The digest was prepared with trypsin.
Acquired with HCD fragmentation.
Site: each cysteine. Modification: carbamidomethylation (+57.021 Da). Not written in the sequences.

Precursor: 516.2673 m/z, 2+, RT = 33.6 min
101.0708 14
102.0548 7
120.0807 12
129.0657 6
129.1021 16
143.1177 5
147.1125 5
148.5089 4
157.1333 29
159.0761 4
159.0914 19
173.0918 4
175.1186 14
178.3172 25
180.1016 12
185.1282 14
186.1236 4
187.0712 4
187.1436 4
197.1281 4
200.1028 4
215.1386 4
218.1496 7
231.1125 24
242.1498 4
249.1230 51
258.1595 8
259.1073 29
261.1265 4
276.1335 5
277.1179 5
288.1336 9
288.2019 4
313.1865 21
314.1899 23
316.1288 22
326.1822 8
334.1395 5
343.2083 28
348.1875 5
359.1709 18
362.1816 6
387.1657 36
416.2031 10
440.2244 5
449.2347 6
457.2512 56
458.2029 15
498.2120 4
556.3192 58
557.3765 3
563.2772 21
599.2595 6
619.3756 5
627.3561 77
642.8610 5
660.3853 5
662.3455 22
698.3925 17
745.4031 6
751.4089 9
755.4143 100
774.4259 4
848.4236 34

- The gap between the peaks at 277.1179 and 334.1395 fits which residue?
  Measured gap 57.0216 versus residue mass 57.0215: a match to glycine (G).

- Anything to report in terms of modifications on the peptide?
  No, nothing to report.

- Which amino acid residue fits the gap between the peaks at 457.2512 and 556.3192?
  Gap: 99.0680 | Match: valine (V) | Residue mass: 99.0684

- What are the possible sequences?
  EFGAAVNPAR [high]

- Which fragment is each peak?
  GA-CO internal (101.0708), a1 (102.0548), immonium F (120.0807), GA internal (129.0657), y1 (175.1186), GAA internal (200.1028), AAV internal (242.1498), a2 (249.1230), b2-H2O (259.1073), FGA internal (276.1335), b2 (277.1179), b3-H2O (316.1288), y3-NH3 (326.1822), b3 (334.1395), y3 (343.2083), b4-H2O (387.1657), y4-NH3 (440.2244), y4 (457.2512), b5-H2O (458.2029), y5 (556.3192), y6 (627.3561), y7 (698.3925), y8 (755.4143)
Probably mixed in: AIWVNTSGGK, 2+, precursor 516.78. Ions: y1 (147.1125), b2 (185.1282), y4 (348.1875), y5 (449.2347), y6 (563.2772), y7 (662.3455), y8 (848.4236)